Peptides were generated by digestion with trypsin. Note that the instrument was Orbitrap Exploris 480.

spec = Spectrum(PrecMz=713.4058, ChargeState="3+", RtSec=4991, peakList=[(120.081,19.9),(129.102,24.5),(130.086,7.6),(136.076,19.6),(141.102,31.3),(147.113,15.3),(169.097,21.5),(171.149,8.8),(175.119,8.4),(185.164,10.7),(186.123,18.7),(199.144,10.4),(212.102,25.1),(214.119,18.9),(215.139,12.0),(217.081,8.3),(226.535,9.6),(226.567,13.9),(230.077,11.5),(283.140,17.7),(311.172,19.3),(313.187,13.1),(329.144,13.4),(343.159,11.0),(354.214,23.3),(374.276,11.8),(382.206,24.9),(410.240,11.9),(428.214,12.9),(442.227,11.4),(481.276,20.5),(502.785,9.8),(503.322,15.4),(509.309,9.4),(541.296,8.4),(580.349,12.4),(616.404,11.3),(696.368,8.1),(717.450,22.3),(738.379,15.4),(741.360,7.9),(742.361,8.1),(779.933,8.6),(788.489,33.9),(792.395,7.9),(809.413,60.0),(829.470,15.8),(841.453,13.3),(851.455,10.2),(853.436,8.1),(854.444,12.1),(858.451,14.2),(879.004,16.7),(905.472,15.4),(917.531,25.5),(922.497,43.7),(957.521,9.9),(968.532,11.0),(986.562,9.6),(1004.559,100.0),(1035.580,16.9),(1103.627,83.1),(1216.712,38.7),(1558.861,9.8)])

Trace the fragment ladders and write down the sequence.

The neutral mass calculated from the precursor m/z 713.4058 and charge 3+ is 2137.196 Da.

The y series goes from the C-terminus, and its starting value is water plus a proton (19.018):
y1 147.113: +128.095 = K
y3 374.276: +227.163 = a gap that fits K + V (order open)
y4 503.322: +129.046 = E
y5 616.404: +113.082 = L/I
y6 717.450: +101.046 = T
y7 788.489: +71.039 = A
y8 917.531: +129.042 = E
y9 1004.559: +87.028 = S
y10 1103.627: +99.068 = V
y11 1216.712: +113.085 = L/I
y? 1558.861: +342.149 = a gap (residues unknown)
MH+ - last y ion: 579.34 = a gap (residues unknown)

b series, reading in from the N-terminus, initial value a proton (1.007):
b2 169.097: +168.090 = a gap that fits A + P (order open)
b3 283.140: +114.043 = N
b4 382.206: +99.066 = V
b5 481.276: +99.070 = V
b6 580.349: +99.073 = V
b8 809.413: +229.064 = a gap that fits D + N (order open)
b9 922.497: +113.084 = L/I
b10 1035.580: +113.083 = L/I

Sequence with mass gaps: {168.090}NVVV{229.064}LLVSEATLE{227.163}K. Any L could be I.

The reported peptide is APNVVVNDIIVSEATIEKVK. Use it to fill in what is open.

The gap of 168.090 is AP, calculated 168.090.
The gap of 229.064 is ND, calculated 229.070.
The gap of 227.163 is KV, calculated 227.163.
The whole peptide comes to 2137.199 Da, against 2137.196 measured.

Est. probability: 98%
Annotation: y1-H2O+ at 129.102 | y1-NH3+ at 130.086 | a2+ at 141.102 | y1+ at 147.113 | b2+ at 169.097 | internal VV-CO at 171.149 | internal NV-CO at 186.123 | internal VV at 199.144 | internal PN at 212.102 | internal NV at 214.119 | internal TI at 215.139 | internal SE at 217.081 | internal ND at 230.077 | b3+ at 283.140 | internal PNV at 311.172 | internal NVV at 313.187 | internal VND at 329.144 | internal NDI at 343.159 | a4+ at 354.214 | y3+ at 374.276 | b4+ at 382.206 | internal PNVV at 410.240 | internal VVND at 428.214 | internal VNDI at 442.227 | b5+ at 481.276 | y9++ at 502.785 | y4+ at 503.322 | internal PNVVV at 509.309 | b6+ at 580.349 | y5+ at 616.404 | y6+ at 717.450 | y14++ at 779.933 | y7+ at 788.489 | b8-NH3+ at 792.395 | b8+ at 809.413 | y15++ at 829.470 | y16++ at 879.004 | b9-NH3+ at 905.472 | y8+ at 917.531 | b9+ at 922.497 | y9+ at 1004.559 | b10+ at 1035.580 | y10+ at 1103.627 | y11+ at 1216.712 | y14+ at 1558.861